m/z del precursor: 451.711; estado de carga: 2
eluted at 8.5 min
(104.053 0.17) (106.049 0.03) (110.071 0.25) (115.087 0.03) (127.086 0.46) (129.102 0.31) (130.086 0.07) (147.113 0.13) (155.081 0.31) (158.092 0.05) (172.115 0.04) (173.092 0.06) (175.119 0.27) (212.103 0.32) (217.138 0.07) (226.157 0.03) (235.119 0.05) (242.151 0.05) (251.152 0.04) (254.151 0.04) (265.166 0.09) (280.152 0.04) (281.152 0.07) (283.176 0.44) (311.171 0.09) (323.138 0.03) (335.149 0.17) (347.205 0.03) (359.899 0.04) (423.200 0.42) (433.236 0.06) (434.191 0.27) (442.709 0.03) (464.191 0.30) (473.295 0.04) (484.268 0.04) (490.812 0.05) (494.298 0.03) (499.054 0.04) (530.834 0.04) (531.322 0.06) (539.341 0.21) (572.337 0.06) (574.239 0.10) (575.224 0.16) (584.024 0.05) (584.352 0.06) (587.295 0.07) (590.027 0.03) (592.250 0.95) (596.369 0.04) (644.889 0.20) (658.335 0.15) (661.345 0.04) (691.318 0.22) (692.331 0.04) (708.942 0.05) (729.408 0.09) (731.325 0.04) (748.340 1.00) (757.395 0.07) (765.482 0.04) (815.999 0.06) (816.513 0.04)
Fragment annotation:
* 127.086 = a2
* 155.081 = b2
* 158.092 = y1-NH3
* 175.119 = y1
* 212.103 = b3
* 254.151 = PGV internal
* 283.176 = a4
* 311.171 = b4
* 335.149 = y3
* 423.200 = y8 2+
* 442.709 = prec-H2O 2+
* 464.191 = y4
* 574.239 = y5-H2O
* 575.224 = y5-NH3
* 592.250 = y5
* 691.318 = y6
* 748.340 = y7
Putative peptide: GPGVQEGCR
Confidence: near certain, 99%
Modified residues: none
Formula: C35H59N13O13S
Theoretical neutral mass: 901.4076 Da
Explained intensity: 59%
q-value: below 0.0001
Organism: Akkermansia muciniphila
Measured neutral mass: 901.407 Da

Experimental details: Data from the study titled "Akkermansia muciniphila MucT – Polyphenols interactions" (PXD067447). Source organism: Akkermansia muciniphila ATCC BAA-835. Experimental condition: strain: MucT (ATCC BAA-835); material: cells; medium: basal medium; treatment: vehicle control; time: 21 h. The protease here was trypsin. The measurements used Orbitrap Exploris 480 as the mass spectrometer and HCD for fragmentation.